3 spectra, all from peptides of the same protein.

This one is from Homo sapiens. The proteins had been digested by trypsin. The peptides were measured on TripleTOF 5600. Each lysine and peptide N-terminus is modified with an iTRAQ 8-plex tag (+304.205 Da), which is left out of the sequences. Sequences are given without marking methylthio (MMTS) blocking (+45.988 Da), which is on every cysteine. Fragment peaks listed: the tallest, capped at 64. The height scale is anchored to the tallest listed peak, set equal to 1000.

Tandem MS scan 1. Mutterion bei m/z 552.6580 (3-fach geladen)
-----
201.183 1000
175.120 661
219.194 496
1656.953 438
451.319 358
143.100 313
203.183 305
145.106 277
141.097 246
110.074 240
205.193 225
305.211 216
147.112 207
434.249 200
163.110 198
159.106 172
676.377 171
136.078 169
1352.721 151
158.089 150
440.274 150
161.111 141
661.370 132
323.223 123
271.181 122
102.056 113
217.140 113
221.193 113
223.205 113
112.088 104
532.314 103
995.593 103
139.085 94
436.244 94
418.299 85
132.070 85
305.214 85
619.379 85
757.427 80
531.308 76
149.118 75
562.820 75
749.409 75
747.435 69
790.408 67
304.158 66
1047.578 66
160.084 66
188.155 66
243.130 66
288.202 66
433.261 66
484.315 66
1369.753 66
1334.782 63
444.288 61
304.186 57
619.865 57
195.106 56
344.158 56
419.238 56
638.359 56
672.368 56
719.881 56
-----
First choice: EKEELMLR
Confidence: 99%
Alternatives: nothing close
Fragment matches:
-----
201.183 1000 "unknown"
175.120 661 "y1"
219.194 496 "unknown"
1656.953 438 "unknown"
451.319 358 "unknown"
143.100 313 "unknown"
203.183 305 "unknown"
145.106 277 "unknown"
141.097 246 "unknown"
110.074 240 "unknown"
205.193 225 "unknown"
305.211 216 "tag ion"
147.112 207 "unknown"
434.249 200 "b1"
163.110 198 "unknown"
159.106 172 "unknown"
676.377 171 "b6-NH3 2+"
136.078 169 "unknown"
1352.721 151 "unknown"
158.089 150 "y1-NH3"
440.274 150 "unknown"
161.111 141 "unknown"
661.370 132 "y5"
323.223 123 "unknown"
271.181 122 "y2-NH3"
102.056 113 "unknown"
217.140 113 "unknown"
221.193 113 "unknown"
223.205 113 "unknown"
112.088 104 "imm R-NH3"
532.314 103 "y4"
995.593 103 "b3"
139.085 94 "unknown"
436.244 94 "unknown"
418.299 85 "unknown"
132.070 85 "unknown"
305.214 85 "unknown"
619.379 85 "unknown"
757.427 80 "unknown"
531.308 76 "unknown"
149.118 75 "unknown"
562.820 75 "b4 2+"
749.409 75 "unknown"
747.435 69 "unknown"
790.408 67 "y6"
304.158 66 "unknown"
1047.578 66 "unknown"
160.084 66 "unknown"
188.155 66 "unknown"
243.130 66 "unknown"
288.202 66 "y2"
433.261 66 "unknown"
484.315 66 "unknown"
1369.753 66 "unknown"
1334.782 63 "unknown"
444.288 61 "unknown"
304.186 57 "unknown"
619.865 57 "unknown"
195.106 56 "unknown"
344.158 56 "unknown"
419.238 56 "y3"
638.359 56 "unknown"
672.368 56 "unknown"
719.881 56 "unknown"
-----

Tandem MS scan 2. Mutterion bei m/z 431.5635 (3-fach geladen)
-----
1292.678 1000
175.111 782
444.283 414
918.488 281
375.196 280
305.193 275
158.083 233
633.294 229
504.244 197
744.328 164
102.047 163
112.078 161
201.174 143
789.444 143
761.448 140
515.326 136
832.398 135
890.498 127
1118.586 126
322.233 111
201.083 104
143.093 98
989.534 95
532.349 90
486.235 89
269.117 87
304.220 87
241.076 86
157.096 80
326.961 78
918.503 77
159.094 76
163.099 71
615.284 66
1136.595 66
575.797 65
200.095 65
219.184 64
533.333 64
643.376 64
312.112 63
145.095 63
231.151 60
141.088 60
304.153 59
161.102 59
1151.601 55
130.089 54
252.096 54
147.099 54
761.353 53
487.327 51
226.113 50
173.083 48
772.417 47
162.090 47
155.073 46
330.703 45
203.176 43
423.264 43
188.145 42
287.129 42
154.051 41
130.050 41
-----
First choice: RAQEEAER
Confidence: 90%
Alternatives: nothing close
Fragment matches:
-----
1292.678 1000 "precursor"
175.111 782 "unknown"
444.283 414 "unknown"
918.488 281 "b5"
375.196 280 "y3"
305.193 275 "unknown"
158.083 233 "unknown"
633.294 229 "y5"
504.244 197 "y4"
744.328 164 "y6-NH3"
102.047 163 "unknown"
112.078 161 "unknown"
201.174 143 "unknown"
789.444 143 "b4"
761.448 140 "unknown"
515.326 136 "b2-NH3"
832.398 135 "unknown"
890.498 127 "a5"
1118.586 126 "b7"
322.233 111 "unknown"
201.083 104 "unknown"
143.093 98 "unknown"
989.534 95 "b6"
532.349 90 "b2"
486.235 89 "y4-H2O"
269.117 87 "unknown"
304.220 87 "unknown"
241.076 86 "unknown"
157.096 80 "unknown"
326.961 78 "unknown"
918.503 77 "unknown"
159.094 76 "unknown"
163.099 71 "unknown"
615.284 66 "y5-H2O"
1136.595 66 "unknown"
575.797 65 "unknown"
200.095 65 "unknown"
219.184 64 "unknown"
533.333 64 "unknown"
643.376 64 "b3-NH3"
312.112 63 "unknown"
145.095 63 "unknown"
231.151 60 "unknown"
141.088 60 "unknown"
304.153 59 "unknown"
161.102 59 "unknown"
1151.601 55 "unknown"
130.089 54 "unknown"
252.096 54 "unknown"
147.099 54 "unknown"
761.353 53 "y6"
487.327 51 "unknown"
226.113 50 "unknown"
173.083 48 "unknown"
772.417 47 "b4-NH3"
162.090 47 "unknown"
155.073 46 "unknown"
330.703 45 "b3 2+"
203.176 43 "unknown"
423.264 43 "unknown"
188.145 42 "unknown"
287.129 42 "unknown"
154.051 41 "unknown"
130.050 41 "unknown"
-----

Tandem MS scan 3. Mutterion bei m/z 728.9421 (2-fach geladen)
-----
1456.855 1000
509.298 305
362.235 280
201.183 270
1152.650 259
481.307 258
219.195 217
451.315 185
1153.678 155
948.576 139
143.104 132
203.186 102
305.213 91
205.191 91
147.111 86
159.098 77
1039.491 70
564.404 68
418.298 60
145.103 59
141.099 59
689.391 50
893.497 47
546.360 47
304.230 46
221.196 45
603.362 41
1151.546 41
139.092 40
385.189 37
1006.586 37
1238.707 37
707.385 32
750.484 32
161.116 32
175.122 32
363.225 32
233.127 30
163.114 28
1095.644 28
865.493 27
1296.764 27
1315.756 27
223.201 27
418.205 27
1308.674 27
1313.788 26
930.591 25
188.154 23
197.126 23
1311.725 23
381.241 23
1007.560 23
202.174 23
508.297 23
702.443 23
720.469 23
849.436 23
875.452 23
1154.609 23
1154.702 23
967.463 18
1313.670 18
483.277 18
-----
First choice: GFPTWLK
Confidence: 95%
Alternatives: nothing close
Fragment matches:
-----
1456.855 1000 "unknown"
509.298 305 "b2"
362.235 280 "b1"
201.183 270 "unknown"
1152.650 259 "unknown"
481.307 258 "a2"
219.195 217 "unknown"
451.315 185 "y1"
1153.678 155 "unknown"
948.576 139 "y5"
143.104 132 "unknown"
203.186 102 "unknown"
305.213 91 "tag ion"
205.191 91 "unknown"
147.111 86 "unknown"
159.098 77 "unknown"
1039.491 70 "unknown"
564.404 68 "y2"
418.298 60 "unknown"
145.103 59 "unknown"
141.099 59 "unknown"
689.391 50 "b4-H2O"
893.497 47 "b5"
546.360 47 "unknown"
304.230 46 "unknown"
221.196 45 "unknown"
603.362 41 "unknown"
1151.546 41 "unknown"
139.092 40 "unknown"
385.189 37 "PTW internal"
1006.586 37 "b6"
1238.707 37 "unknown"
707.385 32 "unknown"
750.484 32 "y3"
161.116 32 "unknown"
175.122 32 "unknown"
363.225 32 "unknown"
233.127 30 "unknown"
163.114 28 "unknown"
1095.644 28 "y6"
865.493 27 "a5"
1296.764 27 "unknown"
1315.756 27 "unknown"
223.201 27 "unknown"
418.205 27 "unknown"
1308.674 27 "unknown"
1313.788 26 "unknown"
930.591 25 "unknown"
188.154 23 "unknown"
197.126 23 "unknown"
1311.725 23 "unknown"
381.241 23 "unknown"
1007.560 23 "unknown"
202.174 23 "unknown"
508.297 23 "unknown"
702.443 23 "unknown"
720.469 23 "unknown"
849.436 23 "unknown"
875.452 23 "unknown"
1154.609 23 "unknown"
1154.702 23 "unknown"
967.463 18 "unknown"
1313.670 18 "unknown"
483.277 18 "unknown"
-----

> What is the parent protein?
Ezrin (EZR, P15311).

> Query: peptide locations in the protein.
GFPTWLK (54-60), EKEELMLR (343-350), RAQEEAER (381-388).

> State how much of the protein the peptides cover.
The covered part amounts to 23 of 586 residues (4%).